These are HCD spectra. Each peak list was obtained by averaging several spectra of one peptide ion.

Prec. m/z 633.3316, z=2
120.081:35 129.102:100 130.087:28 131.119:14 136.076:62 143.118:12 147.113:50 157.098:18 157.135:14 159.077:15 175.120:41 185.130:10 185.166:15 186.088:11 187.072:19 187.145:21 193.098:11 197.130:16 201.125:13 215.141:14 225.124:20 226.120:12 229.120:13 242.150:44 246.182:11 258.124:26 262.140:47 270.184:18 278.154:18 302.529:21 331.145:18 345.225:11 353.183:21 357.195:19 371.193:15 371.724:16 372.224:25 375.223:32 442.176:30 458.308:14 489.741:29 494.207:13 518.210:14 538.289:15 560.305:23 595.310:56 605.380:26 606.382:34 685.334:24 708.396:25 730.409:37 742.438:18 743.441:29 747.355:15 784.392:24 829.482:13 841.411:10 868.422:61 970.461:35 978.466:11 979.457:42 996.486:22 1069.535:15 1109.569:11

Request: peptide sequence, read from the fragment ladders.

Precursor neutral mass is 1264.649 Da (m/z 633.3316, charge state 2+).

y ladder as read from the C-terminus, with water plus a proton (19.018) as the base:
y1 147.113: +128.095 = K
y2 262.140: +115.027 = D
y3 375.223: +113.083 = L/I
y4 538.289: +163.066 = Y
y5 595.310: +57.021 = G
y6 708.396: +113.086 = L/I
y? 868.422: +160.026 = a gap (could be C + G, in either order)
y? 996.486: +128.064 = Q
y? 1109.569: +113.083 = L/I
The gap from the last y ion to the whole peptide (MH+) is 156.09, which corresponds to a gap (could be R, or G + V, in either order)

b series, N-terminal residue first, counted from a proton (1.007):
b? 157.098: +156.091 = a gap (could be R, or G + V, in either order)
b? 270.184: +113.086 = L/I

What the steps support is <156.091>LQ<160.026>LGYLDK; they leave the rest open. L = Leu or Ile.

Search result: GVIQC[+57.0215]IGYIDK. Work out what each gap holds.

156.091 = GV (calculated 156.090)
160.026 = C[+57.0215] (calculated 160.031)
The whole peptide comes to 1264.649 Da, against 1264.649 measured.

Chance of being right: 0.99
Fragment matches: 147.113 y1+ | 262.140 y2+ | 375.223 y3+ | 538.289 y4+ | 595.310 y5+ | 708.396 y6+ | 868.422 y7+ | 996.486 y8+ | 1109.569 y9+ | 157.098 b2+ | 270.184 b3+ | 130.087 y1-NH3+ | 978.466 y8-H2O+ | 979.457 y8-NH3+ | 489.741 y8-H2O++ | 129.102 a2+ | 201.125 ID-CO internal | 229.120 ID internal | 242.150 IQ internal | 331.145 C[+57.0215]IG internal | 494.207 C[+57.0215]IGY internal | 136.076 immonium Y